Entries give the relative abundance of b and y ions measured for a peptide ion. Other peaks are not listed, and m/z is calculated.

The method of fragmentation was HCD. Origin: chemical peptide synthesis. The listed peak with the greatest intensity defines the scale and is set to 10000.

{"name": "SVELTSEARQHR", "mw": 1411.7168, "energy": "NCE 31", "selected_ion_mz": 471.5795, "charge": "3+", "masses": [175.119, 187.108, 316.150, 334.191, 442.228, 492.752, 549.294, 613.815, 663.350], "heights": [801, 1442, 338, 313, 608, 1639, 2681, 10000, 183], "ann": ["y_1", "b_2", "b_3", "y_5^2", "y_7^2", "y_8^2", "y_9^2", "y_10^2", "y_11^2"]}

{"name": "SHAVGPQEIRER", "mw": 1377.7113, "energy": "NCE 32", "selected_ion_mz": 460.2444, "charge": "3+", "masses": [175.119, 198.106, 225.098, 287.177, 296.135, 304.162, 395.204, 415.728, 452.225, 464.254, 492.765, 542.299, 573.347, 577.817, 646.347, 702.389, 806.379, 830.448, 927.501, 984.522], "heights": [750, 44, 4302, 766, 1378, 157, 162, 32, 212, 844, 3179, 4023, 266, 10000, 43, 96, 34, 33, 131, 188], "ann": ["y_1", "b_4^2", "b_2", "y_4^2", "b_3", "y_2", "b_4", "y_6^2", "b_5", "y_7^2", "y_8^2", "y_9^2", "y_4", "y_10^2", "y_11^2", "y_5", "b_8", "y_6", "y_7", "y_8"]}

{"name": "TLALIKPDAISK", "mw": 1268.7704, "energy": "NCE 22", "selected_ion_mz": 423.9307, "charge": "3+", "masses": [147.113, 215.139, 234.145, 286.176, 315.676, 320.723, 347.229, 379.724, 399.260, 418.266, 436.266, 492.808, 512.344, 528.327, 533.293, 584.869, 630.346, 758.441, 871.525, 923.556, 984.609], "heights": [87, 1544, 220, 282, 100, 6, 16, 215, 71, 212, 445, 1026, 16, 10000, 29, 569, 739, 241, 130, 8, 5], "ann": ["y_1", "b_2", "y_2", "b_3", "y_6^2", "b_6^2", "y_3", "y_7^2", "b_4", "y_4", "y_8^2", "y_9^2", "b_5", "y_10^2", "y_5", "y_11^2", "y_6", "y_7", "y_8", "b_9", "y_9"]}

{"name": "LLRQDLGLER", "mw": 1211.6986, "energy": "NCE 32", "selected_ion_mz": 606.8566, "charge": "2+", "masses": [175.119, 227.175, 304.162, 383.277, 398.737, 417.246, 455.279, 474.267, 493.773, 511.335, 519.801, 550.315, 587.351, 626.362, 702.378, 739.446, 796.468, 830.437, 909.552, 1038.594], "heights": [5771, 901, 443, 1617, 149, 258, 139, 1218, 1071, 377, 145, 618, 9941, 10000, 1416, 897, 1799, 2854, 2205, 3945], "ann": ["y_1", "b_2", "y_2", "b_3", "b_7^2", "y_3", "b_8^2", "y_4", "y_8^2", "b_4", "b_9^2", "y_9^2", "y_5", "b_5", "y_6", "b_6", "b_7", "y_7", "b_8", "b_9"]}

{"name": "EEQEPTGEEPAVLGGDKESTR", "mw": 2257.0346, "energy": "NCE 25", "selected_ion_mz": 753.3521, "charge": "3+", "masses": [175.119, 259.092, 387.151, 425.207, 492.241, 516.194, 615.328, 679.849, 744.370, 772.881, 823.405, 849.406, 871.931, 883.908, 936.453, 991.945, 1229.648], "heights": [485, 279, 785, 156, 202, 851, 629, 665, 1310, 1268, 756, 2590, 10000, 660, 1039, 354, 227], "ann": ["y_1", "b_2", "b_3", "y_8^2", "y_4", "b_4", "y_12^2", "y_13^2", "y_14^2", "y_15^2", "y_16^2", "y_8", "y_17^2", "b_17^2", "y_18^2", "b_19^2", "y_12"]}